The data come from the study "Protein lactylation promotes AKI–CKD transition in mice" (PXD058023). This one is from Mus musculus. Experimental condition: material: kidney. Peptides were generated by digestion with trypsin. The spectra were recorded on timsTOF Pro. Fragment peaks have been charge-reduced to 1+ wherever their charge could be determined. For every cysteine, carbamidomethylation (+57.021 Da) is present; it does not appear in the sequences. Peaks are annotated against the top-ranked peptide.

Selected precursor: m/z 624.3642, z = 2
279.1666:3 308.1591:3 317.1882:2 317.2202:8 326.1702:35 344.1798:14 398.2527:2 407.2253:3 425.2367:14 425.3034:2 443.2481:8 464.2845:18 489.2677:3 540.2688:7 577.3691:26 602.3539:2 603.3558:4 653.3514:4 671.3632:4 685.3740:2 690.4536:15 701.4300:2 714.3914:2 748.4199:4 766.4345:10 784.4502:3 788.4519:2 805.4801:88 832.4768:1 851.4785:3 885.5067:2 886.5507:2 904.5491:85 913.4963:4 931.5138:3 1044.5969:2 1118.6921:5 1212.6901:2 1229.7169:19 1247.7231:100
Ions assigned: y3 = 317.2202, y4 = 464.2845, y5 = 577.3691, y6 = 690.4536, y7 = 805.4801, y8 = 904.5491, y9 = 1118.6921, b2 = 344.1798, b3 = 443.2481, b5 = 671.3632, b6 = 784.4502, b7 = 931.5138, b8 = 1044.5969, y7-17 = 788.4519, y8-18 = 886.5507, b2-18 = 326.1702, b3-18 = 425.2367, b4-18 = 540.2688, b5-18 = 653.3514, b6-18 = 766.4345, b7-18 = 913.4963, parent = 1247.7231, int. DLLF = 489.2677
Sequences that fit:
1. EK(hib)VDLLFLGK	probable
Modifications: hydroxyisobutyrylation on K2; Molecular formula: C59H98N12O17; Precursor error: -2.8 ppm; Explained intensity: 89%; Backbone bonds with an ion: 8 of 9; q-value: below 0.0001; Precursor neutral mass: 1246.714 Da; Residues the ladder does not order: G9-K10